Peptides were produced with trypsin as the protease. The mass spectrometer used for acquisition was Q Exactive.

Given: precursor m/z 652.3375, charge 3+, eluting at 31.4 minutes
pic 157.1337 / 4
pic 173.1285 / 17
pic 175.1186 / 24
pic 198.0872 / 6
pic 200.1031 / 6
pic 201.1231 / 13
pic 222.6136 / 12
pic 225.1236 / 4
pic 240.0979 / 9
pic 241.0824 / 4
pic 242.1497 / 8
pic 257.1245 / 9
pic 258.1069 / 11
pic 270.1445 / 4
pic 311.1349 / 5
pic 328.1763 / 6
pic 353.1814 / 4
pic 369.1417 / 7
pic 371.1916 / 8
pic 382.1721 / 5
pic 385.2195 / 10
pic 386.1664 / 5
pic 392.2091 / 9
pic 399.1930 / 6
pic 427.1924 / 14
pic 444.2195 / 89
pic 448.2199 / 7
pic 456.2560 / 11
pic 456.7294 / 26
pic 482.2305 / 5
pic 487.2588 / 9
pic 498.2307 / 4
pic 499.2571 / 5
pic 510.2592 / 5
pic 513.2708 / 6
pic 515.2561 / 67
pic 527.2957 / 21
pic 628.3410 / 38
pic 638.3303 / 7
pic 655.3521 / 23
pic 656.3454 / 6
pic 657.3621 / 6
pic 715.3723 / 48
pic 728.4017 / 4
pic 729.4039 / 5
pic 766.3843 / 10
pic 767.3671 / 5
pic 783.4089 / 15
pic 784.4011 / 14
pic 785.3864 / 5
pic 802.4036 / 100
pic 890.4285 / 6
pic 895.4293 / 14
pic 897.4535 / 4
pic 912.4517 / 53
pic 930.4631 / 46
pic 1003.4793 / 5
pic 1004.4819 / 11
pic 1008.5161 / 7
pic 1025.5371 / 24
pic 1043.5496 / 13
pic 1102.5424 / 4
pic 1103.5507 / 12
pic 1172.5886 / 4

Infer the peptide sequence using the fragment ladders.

The precursor m/z of 652.3375 at charge 3+ translates to a neutral mass of 1953.991 Da.

y ions read from the C-terminal end; the starting point is water plus a proton (19.018):
y1 175.1186: +156.1008 = R
y ion 444.2195: +269.1009 = residues not identified by this step
y ion 515.2561: +71.0366 = A
y ion 628.3410: +113.0849 = L/I
y ion 715.3723: +87.0313 = S
y ion 802.4036: +87.0313 = S
y ion 930.4631: +128.0595 = Q
y ion 1043.5496: +113.0865 = L/I
y ion 1172.5886: +129.0390 = E
The whole peptide (MH+) lies 782.41 above the last y ion, matching residues not identified by this step

With a proton (1.007) as the starting point, the b ladder from the N-terminus reads:
b ion 385.2195: +384.2122 = residues not identified by this step
b ion 456.2560: +71.0365 = A
b ion 527.2957: +71.0397 = A
b ion 655.3521: +128.0564 = Q
b ion 783.4089: +128.0568 = Q
b ion 912.4517: +129.0428 = E
b ion 1025.5371: +113.0854 = L/I

The steps fix <gap 384.2122>AAQQELQSSLA<gap 269.1009>R, where a mass stands for residues that they leave open. Each L may be isoleucine.

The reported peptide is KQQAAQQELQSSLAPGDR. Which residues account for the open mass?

KQQ accounts for the 384.2122 gap (calc. 384.212).
PGD accounts for the 269.1009 gap (calc. 269.101).
Whole peptide: calculated 1953.987 Da, measured 1953.991.

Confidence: 99%
Fragment matches:
y1	175.1186
y4	444.2195
y4^2	222.6136
y5	515.2561
y6	628.3410
y7	715.3723
y8	802.4036
y9	930.4631
y10	1043.5496
y11	1172.5886
b3	385.2195
b4	456.2560
b5	527.2957
b6	655.3521
b6^2	328.1763
b7	783.4089
b7^2	392.2091
b8	912.4517
b8^2	456.7294
b9	1025.5371
b9^2	513.2708
y4-NH3	427.1924
y5-NH3	498.2307
y8-H2O	784.4011
b6-NH3	638.3303
b7-NH3	766.3843
b8-NH3	895.4293
b8-NH3^2	448.2199
b9-NH3	1008.5161
internal SL-CO	173.1285
internal QA	200.1031
internal SL	201.1231
internal QE-H2O	240.0979
internal LQ	242.1497
internal QQ	257.1245
internal QE	258.1069
internal QEL-H2O	353.1814
internal QEL	371.1916
internal QQE	386.1664